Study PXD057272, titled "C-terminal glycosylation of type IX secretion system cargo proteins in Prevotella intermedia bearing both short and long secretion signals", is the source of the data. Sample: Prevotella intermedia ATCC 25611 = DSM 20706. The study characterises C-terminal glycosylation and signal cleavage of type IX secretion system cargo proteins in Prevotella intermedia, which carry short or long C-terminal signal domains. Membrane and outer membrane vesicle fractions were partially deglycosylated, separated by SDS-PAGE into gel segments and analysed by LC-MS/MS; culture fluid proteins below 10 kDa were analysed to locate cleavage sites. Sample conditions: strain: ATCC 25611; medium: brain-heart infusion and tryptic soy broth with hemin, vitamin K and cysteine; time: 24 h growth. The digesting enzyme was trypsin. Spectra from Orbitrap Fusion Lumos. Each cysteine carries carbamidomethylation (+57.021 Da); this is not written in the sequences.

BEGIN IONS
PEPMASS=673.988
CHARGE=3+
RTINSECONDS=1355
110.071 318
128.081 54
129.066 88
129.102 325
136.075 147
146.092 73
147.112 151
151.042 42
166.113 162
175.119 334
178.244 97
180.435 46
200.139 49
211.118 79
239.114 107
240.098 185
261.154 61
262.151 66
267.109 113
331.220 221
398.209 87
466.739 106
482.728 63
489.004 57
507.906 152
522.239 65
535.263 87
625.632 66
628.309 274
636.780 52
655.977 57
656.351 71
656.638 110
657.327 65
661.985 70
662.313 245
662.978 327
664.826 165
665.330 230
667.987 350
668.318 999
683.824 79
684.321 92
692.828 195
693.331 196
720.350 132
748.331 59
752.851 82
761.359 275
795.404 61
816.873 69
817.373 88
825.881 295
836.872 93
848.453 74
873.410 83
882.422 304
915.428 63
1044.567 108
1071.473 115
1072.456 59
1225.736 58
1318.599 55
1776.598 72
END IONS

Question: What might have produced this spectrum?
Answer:
* QQLEHEWHHSVYDRR (firm)

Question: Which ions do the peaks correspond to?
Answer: 110.071 is immonium H, 136.075 is immonium Y, 166.113 is y2(2+), 175.119 is y1, 239.114 is b2-H2O, 240.098 is b2-NH3, 267.109 is int EH, 331.220 is y2, 398.209 is y6(2+), 466.739 is y7(2+), 535.263 is y8(2+), 628.309 is y9(2+), 667.987 is parent-H2O(3+), 668.318 is parent-NH3(3+), 683.824 is y10-H2O(2+), 684.321 is y10-NH3(2+), 692.828 is y10(2+), 693.331 is y10(2+) M+1, 748.331 is b6-NH3, 752.851 is y11-NH3(2+), 761.359 is y11(2+), 795.404 is y6, 816.873 is y12-H2O(2+), 817.373 is y12-NH3(2+), 825.881 is y12(2+), 873.410 is y13-H2O(2+), 882.422 is y13(2+), 1071.473 is b8-NH3

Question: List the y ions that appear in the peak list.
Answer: y1, y2, y6, y7, y8, y9, y10, y11, y12 and y13.